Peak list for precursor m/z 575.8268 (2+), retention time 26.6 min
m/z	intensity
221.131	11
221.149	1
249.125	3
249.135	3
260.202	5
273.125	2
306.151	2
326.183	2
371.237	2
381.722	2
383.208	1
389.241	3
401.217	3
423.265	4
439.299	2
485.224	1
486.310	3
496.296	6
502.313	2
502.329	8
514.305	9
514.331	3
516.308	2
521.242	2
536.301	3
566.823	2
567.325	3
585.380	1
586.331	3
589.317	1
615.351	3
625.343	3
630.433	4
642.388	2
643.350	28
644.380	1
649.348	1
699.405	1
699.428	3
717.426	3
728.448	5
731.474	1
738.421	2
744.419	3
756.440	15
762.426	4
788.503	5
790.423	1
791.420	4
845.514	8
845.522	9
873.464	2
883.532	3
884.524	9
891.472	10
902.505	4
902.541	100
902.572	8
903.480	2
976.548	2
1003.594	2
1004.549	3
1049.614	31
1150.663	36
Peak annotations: 260.202: y2; 389.241: y3; 502.329: y4; 630.433: y5; 731.474: y6; 788.503: y7; 845.514: y8; 423.265: y8++; 902.541: y9; 1049.614: y10; 249.125: b2; 306.151: b3; 521.242: b6; 649.348: b7; 762.426: b8; 381.722: b8++; 891.472: b9; 1004.549: b10; 371.237: y3-H2O; 884.524: y9-H2O; 516.308: y10-H2O++; 744.419: b8-H2O; 873.464: b9-H2O; 221.131: a2; 566.823: p-H2O++; 567.325: p-NH3++; 1150.663: p
Candidates, best first:
1. TFGGGTKLEIK (very strong)
PTMs: none
Intensity explained: 64%
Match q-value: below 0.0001
Order not shown by the fragments: none

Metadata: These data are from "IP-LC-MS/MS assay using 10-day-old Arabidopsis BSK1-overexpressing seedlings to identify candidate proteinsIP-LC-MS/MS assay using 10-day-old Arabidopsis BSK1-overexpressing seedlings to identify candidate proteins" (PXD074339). Sample source (organism): Arabidopsis thaliana. Conditions of this sample: material: seedlings; time: 10 days; extract: anti-GFP immunoprecipitation. Digestion protease: trypsin. Instrument and fragmentation method: timsTOF Pro, CID.